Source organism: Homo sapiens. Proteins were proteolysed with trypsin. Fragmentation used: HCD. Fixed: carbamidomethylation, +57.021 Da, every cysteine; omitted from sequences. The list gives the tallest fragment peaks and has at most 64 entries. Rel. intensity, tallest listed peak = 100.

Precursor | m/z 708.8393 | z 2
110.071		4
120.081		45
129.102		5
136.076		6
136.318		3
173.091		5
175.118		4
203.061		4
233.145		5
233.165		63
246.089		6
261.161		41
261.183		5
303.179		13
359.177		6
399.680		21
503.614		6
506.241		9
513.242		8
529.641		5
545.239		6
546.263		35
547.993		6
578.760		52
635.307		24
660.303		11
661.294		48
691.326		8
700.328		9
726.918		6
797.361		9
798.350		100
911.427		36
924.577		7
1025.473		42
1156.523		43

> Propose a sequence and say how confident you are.
- FLMNLHN(deam)NEAGR, 0.98

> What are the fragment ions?
110.071 is H immonium | 120.081 is F immonium | 175.118 is y1 | 233.165 is a2 | 246.089 is internal-MN | 261.161 is b2 | 303.179 is y3 | 359.177 is internal-LMN | 399.680 is y7++ | 506.241 is b4 | 513.242 is y9++ | 546.263 is y5 | 578.760 is y10++ | 635.307 is y11++ | 661.294 is y6 | 700.328 is precursor-NH3++ | 798.350 is y7 | 911.427 is y8 | 1025.473 is y9 | 1156.523 is y10

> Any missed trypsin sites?
No, none.

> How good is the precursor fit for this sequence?
m/z calculated: 708.8381. Resulting error: +1.7 ppm.